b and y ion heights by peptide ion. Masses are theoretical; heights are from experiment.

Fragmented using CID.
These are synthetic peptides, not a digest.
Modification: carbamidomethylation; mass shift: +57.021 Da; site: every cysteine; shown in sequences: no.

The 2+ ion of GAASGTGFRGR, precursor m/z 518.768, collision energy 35
175.119; 136 (y(1))
200.103; 250 (b(3))
232.140; 386 (y(2))
287.135; 227 (b(4))
296.669; 159 (y(5)^2)
344.156; 114 (b(5))
347.193; 205 (y(6)^2)
375.704; 568 (y(7)^2)
388.242; 159 (y(3))
403.201; 114 (b(9)^2)
419.220; 932 (y(8)^2)
431.712; 91 (b(10)^2)
445.204; 227 (b(6))
454.738; 1000 (y(9)^2)
490.257; 341 (y(10)^2)
502.226; 864 (b(7))
535.310; 91 (y(4))
592.331; 273 (y(5))
649.294; 68 (b(8))
693.379; 159 (y(6))
750.401; 295 (y(7))
805.395; 500 (b(9))
837.433; 159 (y(8))
862.417; 386 (b(10))
908.470; 45 (y(9))

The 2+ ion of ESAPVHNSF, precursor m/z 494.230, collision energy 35
166.086; 230 (y(1))
217.082; 20 (b(2))
253.118; 130 (y(2))
288.119; 30 (b(3))
311.153; 30 (b(6)^2)
350.674; 1000 (y(6)^2)
367.161; 30 (y(3))
386.193; 150 (y(7)^2)
411.691; 50 (b(8)^2)
484.240; 170 (b(5))
504.220; 160 (y(4))
603.289; 80 (y(5))
621.299; 20 (b(6))
700.341; 280 (y(6))
735.342; 20 (b(7))
771.378; 70 (y(7))
822.374; 70 (b(8))
858.410; 10 (y(8))

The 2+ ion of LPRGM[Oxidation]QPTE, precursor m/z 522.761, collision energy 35
211.144; 16 (b(2))
249.108; 65 (y(2))
346.161; 645 (y(3))
350.184; 32 (b(6)^2)
367.245; 97 (b(3))
398.710; 97 (b(7)^2)
417.692; 129 (y(7)^2)
449.234; 726 (b(8)^2)
466.219; 323 (y(8)^2)
474.219; 48 (y(4))
571.302; 81 (b(5))
699.361; 1000 (b(6))
834.377; 48 (y(7))
897.461; 65 (b(8))
931.430; 32 (y(8))

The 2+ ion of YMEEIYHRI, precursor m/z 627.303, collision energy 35
288.203; 200 (y(2))
295.111; 210 (b(2))
351.208; 20 (y(5)^2)
415.730; 40 (y(6)^2)
424.154; 140 (b(3))
425.262; 440 (y(3))
480.251; 300 (y(7)^2)
545.771; 310 (y(8)^2)
553.196; 330 (b(4))
561.755; 570 (b(8)^2)
588.325; 1000 (y(4))
666.280; 90 (b(5))
701.409; 410 (y(5))
829.344; 60 (b(6))
830.452; 420 (y(6))
959.495; 590 (y(7))
966.403; 150 (b(7))
1090.535; 30 (y(8))

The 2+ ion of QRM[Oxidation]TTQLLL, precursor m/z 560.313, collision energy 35
245.186; 80 (y(2))
285.167; 10 (b(2))
358.270; 30 (y(3))
381.682; 10 (b(6)^2)
438.224; 200 (b(7)^2)
486.329; 760 (y(4))
494.766; 1000 (b(8)^2)
496.284; 20 (y(8)^2)
533.250; 40 (b(4))
634.298; 30 (b(5))
762.356; 60 (b(6))
875.440; 170 (b(7))
988.524; 20 (b(8))

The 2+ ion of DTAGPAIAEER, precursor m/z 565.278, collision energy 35
175.119; 286 (y(1))
217.082; 86 (b(2))
288.119; 514 (b(3))
304.162; 343 (y(2))
345.140; 29 (b(4))
393.211; 57 (y(7)^2)
421.722; 200 (y(8)^2)
433.204; 571 (y(3))
457.241; 114 (y(9)^2)
504.241; 914 (y(4))
507.764; 171 (y(10)^2)
513.230; 114 (b(6))
617.325; 114 (y(5))
626.314; 486 (b(7))
697.352; 343 (b(8))
785.415; 29 (y(7))
826.394; 229 (b(9))
842.437; 1000 (y(8))
955.437; 457 (b(10))